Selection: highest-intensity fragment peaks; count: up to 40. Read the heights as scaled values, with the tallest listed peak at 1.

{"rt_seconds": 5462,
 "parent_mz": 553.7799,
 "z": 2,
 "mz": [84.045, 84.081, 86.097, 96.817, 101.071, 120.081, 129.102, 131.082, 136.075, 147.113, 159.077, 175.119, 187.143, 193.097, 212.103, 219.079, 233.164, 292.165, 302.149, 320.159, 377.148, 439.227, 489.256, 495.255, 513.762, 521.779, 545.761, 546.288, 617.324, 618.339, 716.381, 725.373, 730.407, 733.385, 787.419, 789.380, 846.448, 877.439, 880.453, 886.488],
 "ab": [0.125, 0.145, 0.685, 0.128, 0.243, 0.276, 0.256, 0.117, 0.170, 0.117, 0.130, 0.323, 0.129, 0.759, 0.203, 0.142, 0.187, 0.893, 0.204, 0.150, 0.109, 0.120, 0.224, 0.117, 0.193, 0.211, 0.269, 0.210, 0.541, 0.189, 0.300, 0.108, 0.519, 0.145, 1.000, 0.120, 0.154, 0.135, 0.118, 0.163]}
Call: ASAM[Oxidation]LAELER
Posterior probability: 0.99
Could also be: none close
PTMs: oxidation on M4 | Formula: C45H79N13O17S | Calculated monoisotopic mass: 1105.5438 Da | Error: +1.3 ppm | Share of listed intensity explained: 33% | Bonds covered: 6 of 9 | Measured neutral mass: 1105.545 Da
Ions assigned: 175.119: y1 | 546.288: y4 | 617.324: y5 | 730.407: y6 | 877.439: y7 | 439.227: y7²⁺ | 159.077: b2 | 377.148: b4 | 212.103: b3-H2O | 131.082: a2 | 521.779: prec-CH4SO²⁺ | 84.045: imm E-H2O | 86.097: imm L/I

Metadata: Proteins were proteolysed with trypsin. Instrument: Q Exactive, HCD.